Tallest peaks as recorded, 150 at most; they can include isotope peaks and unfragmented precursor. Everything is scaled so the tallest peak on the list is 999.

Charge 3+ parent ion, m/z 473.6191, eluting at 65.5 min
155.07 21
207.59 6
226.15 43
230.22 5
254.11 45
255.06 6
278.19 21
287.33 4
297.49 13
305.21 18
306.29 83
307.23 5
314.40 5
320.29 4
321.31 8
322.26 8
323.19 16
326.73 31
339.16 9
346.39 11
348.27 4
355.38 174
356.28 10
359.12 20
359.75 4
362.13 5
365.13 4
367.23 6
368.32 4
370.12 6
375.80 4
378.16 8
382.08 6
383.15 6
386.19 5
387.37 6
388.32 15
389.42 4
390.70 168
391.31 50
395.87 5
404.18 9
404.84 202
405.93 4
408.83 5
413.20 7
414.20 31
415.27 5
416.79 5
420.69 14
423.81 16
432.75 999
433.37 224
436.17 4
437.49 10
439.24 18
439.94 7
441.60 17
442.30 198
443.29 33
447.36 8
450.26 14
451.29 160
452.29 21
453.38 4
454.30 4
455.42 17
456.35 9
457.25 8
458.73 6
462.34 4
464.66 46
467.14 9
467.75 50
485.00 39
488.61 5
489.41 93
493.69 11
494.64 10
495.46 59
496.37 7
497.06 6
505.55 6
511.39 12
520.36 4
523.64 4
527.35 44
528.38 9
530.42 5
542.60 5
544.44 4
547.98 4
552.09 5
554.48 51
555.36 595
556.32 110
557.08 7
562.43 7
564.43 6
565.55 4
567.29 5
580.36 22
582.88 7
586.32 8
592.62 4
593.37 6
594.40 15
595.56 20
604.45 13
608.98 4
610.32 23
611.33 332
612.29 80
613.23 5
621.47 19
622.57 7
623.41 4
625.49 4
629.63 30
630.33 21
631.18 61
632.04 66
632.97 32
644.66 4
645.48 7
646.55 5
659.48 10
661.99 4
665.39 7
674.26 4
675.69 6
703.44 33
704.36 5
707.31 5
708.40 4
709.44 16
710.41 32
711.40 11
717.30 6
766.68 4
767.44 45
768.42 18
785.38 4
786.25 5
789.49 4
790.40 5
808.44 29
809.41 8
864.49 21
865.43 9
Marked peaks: 226.15 y1^2, 278.19 b2^2, 306.29 y2^2, 326.73 b3^2, 355.38 b4^2, 404.84 b5^2, 414.20 a1, 432.75 y5^2, 442.30 b1, 443.29 b1 isotope, 451.29 y1, 452.29 y1 isotope, 485.00 b6^2, 489.41 y6^2, 527.35 a2, 555.36 b2, 556.32 b2 isotope, 611.33 y2, 612.29 y2 isotope, 710.41 y3, 711.40 y3 isotope, 767.44 y4, 768.42 y4 isotope, 808.44 b5, 809.41 b5 isotope, 864.49 y5, 865.43 y5 isotope
Interpretation: [TMTpro]-HLPGVC[Carbamidomethyl]K[TMTpro] (0.99)
Elemental formula: C51[13C]14H109N13[15N]4O15S | Theoretical neutral mass: 1417.8361 Da | Mass error: -0.4 ppm | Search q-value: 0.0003 | Residues whose order the peaks leave open: none

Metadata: Material from Homo sapiens was analysed. Conditions of this sample: strain: HEK293; material: streptavidin pulldown of cell lysate; extract: biotinylated proteins (BASU proximity labelling, streptavidin enrichment); mixed conditions: ZIKV sfRNA-BoxB or control RNA motif, Zika virus or mock infection. Protease for the digest: trypsin. Setup: Q Exactive HF, CID. Fragment tolerance: 0.5 m/z.